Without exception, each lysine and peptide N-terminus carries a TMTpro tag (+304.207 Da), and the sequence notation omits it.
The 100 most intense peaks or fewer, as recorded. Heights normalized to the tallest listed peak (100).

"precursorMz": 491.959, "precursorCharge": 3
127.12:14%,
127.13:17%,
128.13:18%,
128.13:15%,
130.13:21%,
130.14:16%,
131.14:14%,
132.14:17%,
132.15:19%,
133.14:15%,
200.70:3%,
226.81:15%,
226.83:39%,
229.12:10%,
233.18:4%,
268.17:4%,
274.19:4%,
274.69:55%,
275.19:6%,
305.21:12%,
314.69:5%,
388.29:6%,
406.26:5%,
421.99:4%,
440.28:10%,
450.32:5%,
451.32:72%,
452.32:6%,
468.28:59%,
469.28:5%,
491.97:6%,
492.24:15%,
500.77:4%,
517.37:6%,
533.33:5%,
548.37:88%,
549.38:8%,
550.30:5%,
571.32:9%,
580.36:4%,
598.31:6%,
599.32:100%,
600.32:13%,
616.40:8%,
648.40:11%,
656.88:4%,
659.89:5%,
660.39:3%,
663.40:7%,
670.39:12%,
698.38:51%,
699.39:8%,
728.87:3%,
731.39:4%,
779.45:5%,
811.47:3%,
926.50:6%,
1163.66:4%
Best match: YMVLDPK (confident)
PTMs: only the fixed ones; Intensity explained: 78%; Cleavages seen: 6 of 6; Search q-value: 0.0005; Organism: Bdellovibrio bacteriovorus; Measured neutral mass: 1472.855 Da; Residues the ladder does not order: none
Annotation: 599.32 b2, 548.37 y2, 451.32 y1, 468.28 b1, 274.69 y2^2, 698.38 b3, 130.13 reporter ion, 132.15 reporter ion, 128.13 reporter ion, 132.14 reporter ion, 127.13 reporter ion, 130.14 reporter ion, 128.13 reporter ion, 133.14 reporter ion, 131.14 reporter ion, 127.12 reporter ion, 600.32 b2 M+1, 670.39 a3, 305.21 intact tag, 440.28 a1, 229.12 internal-LD, 571.32 a2, 549.38 y2 M+1, 699.39 b3 M+1, 663.40 y3, 926.50 b5, 452.32 y1 M+1, 275.19 y2^2 M+1, 469.28 b1 M+1, 811.47 b4

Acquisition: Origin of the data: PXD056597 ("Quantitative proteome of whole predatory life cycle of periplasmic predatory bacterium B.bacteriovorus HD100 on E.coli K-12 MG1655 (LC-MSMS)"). Species: Bdellovibrio bacteriovorus HD100. Sample details: strain: HD100 and K-12 MG1655; material: cell pellet; genotype: wild type; medium: Ca/HEPES buffer. Proteolysis: trypsin. Mass spectrometer: Orbitrap Fusion Lumos.